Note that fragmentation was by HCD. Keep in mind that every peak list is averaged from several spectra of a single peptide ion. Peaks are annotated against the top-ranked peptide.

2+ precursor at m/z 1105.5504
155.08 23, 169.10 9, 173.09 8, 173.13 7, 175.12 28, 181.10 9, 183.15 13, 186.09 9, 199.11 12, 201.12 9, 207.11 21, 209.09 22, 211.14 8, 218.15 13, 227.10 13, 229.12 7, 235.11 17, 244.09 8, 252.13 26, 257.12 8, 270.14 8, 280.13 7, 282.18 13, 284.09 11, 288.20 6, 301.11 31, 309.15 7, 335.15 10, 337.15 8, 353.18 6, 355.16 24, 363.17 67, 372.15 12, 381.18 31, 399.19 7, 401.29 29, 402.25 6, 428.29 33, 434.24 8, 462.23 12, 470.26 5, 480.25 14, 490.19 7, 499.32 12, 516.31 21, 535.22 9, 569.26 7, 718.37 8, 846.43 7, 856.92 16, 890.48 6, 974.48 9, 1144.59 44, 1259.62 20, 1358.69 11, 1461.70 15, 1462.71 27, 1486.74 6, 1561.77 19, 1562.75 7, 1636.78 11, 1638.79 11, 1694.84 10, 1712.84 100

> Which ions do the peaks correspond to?
1712.84: y15, 1144.59: y10, 381.18: b4-H2O, 401.29: y3, 175.12: y1, 355.16: internal PEQ, 155.08: internal AT-H2O, 209.09: b2-H2O, 516.31: y4, 1259.62: y11, 856.92: y15(2+), 480.25: b5-H2O, 227.10: b2, 199.11: a2, 1358.69: y12, 974.48: y8, 201.12: internal TV, 169.10: internal PA, 337.15: internal PEQ-H2O, 718.37: y6, 173.09: internal AT, 270.14: a3, 257.12: internal QQ, 229.12: internal DI, 569.26: internal PEQVD, 173.13: internal TV-CO, 399.19: b4, 280.13: b3-H2O, 846.43: y7, 288.20: y2, 1486.74: y13

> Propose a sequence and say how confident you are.
EPATVPEQVDGLQQSDDILR, confident, 99%

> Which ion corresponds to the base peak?
At m/z 1712.84: y15, corresponding to the last 15 residues (PEQVDGLQQSDDILR), charge 1+.